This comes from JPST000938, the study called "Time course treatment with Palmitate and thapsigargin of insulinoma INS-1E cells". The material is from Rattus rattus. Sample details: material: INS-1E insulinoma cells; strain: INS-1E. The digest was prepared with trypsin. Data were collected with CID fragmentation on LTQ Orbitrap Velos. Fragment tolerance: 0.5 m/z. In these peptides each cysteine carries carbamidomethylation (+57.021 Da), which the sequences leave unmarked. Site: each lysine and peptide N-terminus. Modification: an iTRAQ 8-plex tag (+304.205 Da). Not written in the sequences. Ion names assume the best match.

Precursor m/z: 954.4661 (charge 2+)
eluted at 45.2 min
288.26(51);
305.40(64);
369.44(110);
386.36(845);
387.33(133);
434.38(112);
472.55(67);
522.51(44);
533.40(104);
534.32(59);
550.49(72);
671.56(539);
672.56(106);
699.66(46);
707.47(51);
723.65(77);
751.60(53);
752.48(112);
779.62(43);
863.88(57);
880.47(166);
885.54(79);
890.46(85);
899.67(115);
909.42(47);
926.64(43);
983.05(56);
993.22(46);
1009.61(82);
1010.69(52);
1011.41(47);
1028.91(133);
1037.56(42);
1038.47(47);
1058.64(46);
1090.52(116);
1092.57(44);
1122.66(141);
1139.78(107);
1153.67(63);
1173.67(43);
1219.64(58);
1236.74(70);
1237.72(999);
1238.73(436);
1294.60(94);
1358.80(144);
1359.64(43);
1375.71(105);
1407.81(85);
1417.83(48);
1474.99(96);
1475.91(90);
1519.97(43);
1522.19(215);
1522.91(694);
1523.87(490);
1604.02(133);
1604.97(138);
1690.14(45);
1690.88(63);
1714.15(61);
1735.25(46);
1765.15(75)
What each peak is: 386.36 [y3 +PNR], 671.56 [y6 +GLD], 899.67 [y8 +LD], 1028.91 [y9 +E], 1375.71 [y11 +W[Dioxidation]E], 1474.99 [y12 +V], 434.38 [b1 +E], 533.40 [b2 +V], 751.60 [b3 +W[Dioxidation]], 880.47 [b4 +E], 1009.61 [b5 +E], 1122.66 [b6 +L], 1237.72 [b7 +D], 1294.60 [b8 +G], 1407.81 [b9 +L], 1522.91 [b10 +D], 369.44 [y3-NH3], 1139.78 [y10-H2O], 1358.80 [y11-NH3], 1219.64 [b7-H2O], 723.65 [a3], 387.33 [y3 13C], 672.56 [y6 13C], 1238.73 [b7 13C], 1359.64 [y11-NH3 13C], 1475.91 [y12 13C], 1523.87 [b10 13C]
Candidate: EVW[Dioxidation]EELDGLDPNR
Assignment confidence: probable, 90%
Molecular formula: C75[13C]7H126N21[15N]O30 | Theoretical neutral mass: 1906.9215 Da | Explained intensity: 71% | Cleavages seen: 10 of 12 | Source protein: Nucleobindin-1 (Nucb1, Q63083) | Observed mass: 1906.918 Da